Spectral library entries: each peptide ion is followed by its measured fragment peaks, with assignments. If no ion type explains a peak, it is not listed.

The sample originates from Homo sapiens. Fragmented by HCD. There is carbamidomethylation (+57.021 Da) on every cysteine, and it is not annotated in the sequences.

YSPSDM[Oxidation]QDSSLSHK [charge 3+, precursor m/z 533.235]
110.072 14 imm H
129.103 26 y1-H2O
136.076 72 imm Y
147.113 6 y1
201.124 6 internal SL
223.108 61 a2
244.094 4 internal QD
251.103 42 b2
284.172 12 y2
300.121 6 internal PSD
329.681 6 y6 2+
371.206 6 y3
447.157 7 internal PSDM[Oxidation]
449.868 25 y12 3+
571.321 18 y5
582.253 10 y10 2+
593.774 14 y11-CH4SO 2+
625.770 7 y11 2+
642.297 14 y12-CH4SO 2+
658.353 19 y6
665.291 6 y12-H2O 2+
674.299 100 y12 2+
690.241 13 internal PSDM[Oxidation]QD
708.808 7 y13-H2O 2+
717.817 15 y13 2+
773.380 7 y7
How sure: high, 99%

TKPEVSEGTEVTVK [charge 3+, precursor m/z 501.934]
129.102 100 y1-H2O
130.086 10 y1-NH3
131.081 5 internal GT-CO
141.065 6 internal GT-H2O
147.113 23 y1
159.076 21 internal GT
173.128 5 internal VT-CO
187.071 6 internal EG
189.087 12 internal SE-CO
199.071 9 internal SE-H2O
199.107 24 internal PE-CO
201.123 10 internal VT
212.139 13 b2-H2O
217.082 15 internal SE
227.102 71 internal PE
230.149 32 b2
246.181 14 y2
326.170 42 internal PEV
347.228 38 y3
358.202 13 y7-H2O 2+
405.703 8 b8-H2O 2+
413.201 17 internal PEVS
446.296 34 y4
454.267 6 internal KPEV
456.245 14 b4
466.238 8 y9-H2O 2+
538.287 6 b5-NH3
555.313 14 b5
557.329 8 y5-H2O
575.339 38 y5
599.263 8 internal PEVSEG
624.335 7 b6-H2O
628.820 22 y12-H2O 2+
637.824 8 y12 2+
642.342 10 b6
676.386 23 y6
715.397 25 y7-H2O
733.407 95 y7
810.395 11 b8-H2O
828.412 6 b8
844.439 21 y8-H2O
862.449 21 y8
931.471 22 y9-H2O
949.481 18 y9
1030.536 16 y10-H2O
1048.554 7 y10
How sure: high, 99%

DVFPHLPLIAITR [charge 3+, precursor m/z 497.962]
110.071 12 imm H
120.081 27 imm F
157.133 8 internal IA-CO
158.092 1 y1-NH3
175.119 10 y1
183.149 4 internal LP-CO
185.128 5 internal IA
187.108 100 a2
207.124 4 internal PH-CO
211.144 4 internal LP
215.102 21 b2
217.133 1 internal FP-CO
223.155 18 internal HL-CO
235.119 36 internal PH
245.128 1 internal FP
251.150 24 internal HL
259.140 8 y2-NH3
276.168 11 y2
348.203 12 internal PHL
362.171 1 b3
382.186 10 internal FPH
389.250 19 y3
392.258 1 y7 2+
395.267 1 internal PLIA
460.288 58 y4
495.272 7 internal FPHL
517.330 6 y9 2+
558.338 6 internal PHLPL
565.853 6 y10 2+
573.371 25 y5
596.281 5 b5
630.382 1 y11-H2O 2+
639.387 3 y11 2+
681.373 5 a6
686.451 4 y6
709.364 12 b6
783.507 73 y7
806.416 1 b7
891.503 2 a8
896.591 17 y8
919.503 16 b8
1032.579 1 b9
1033.657 7 y9
How sure: high, 99%

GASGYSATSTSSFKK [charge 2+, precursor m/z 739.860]
129.066 7 b2
129.103 34 y1-H2O
130.086 6 y1-NH3
136.076 42 imm Y
147.113 25 y1
216.099 7 b3
255.110 11 b4-H2O
418.173 9 b5-H2O
509.298 7 y4
596.343 9 y5
632.312 8 y12 2+
666.829 15 y13-H2O 2+
675.835 8 y13 2+
676.333 10 y13 2+ iso1
697.391 8 y6
730.854 10 precursor-H2O 2+
731.361 14 precursor-H2O 2+ iso1
784.412 41 y7
885.472 54 y8
956.488 52 y9
1025.539 12 y10-H2O
1043.539 100 y10
1263.624 12 y12
How sure: high, 99%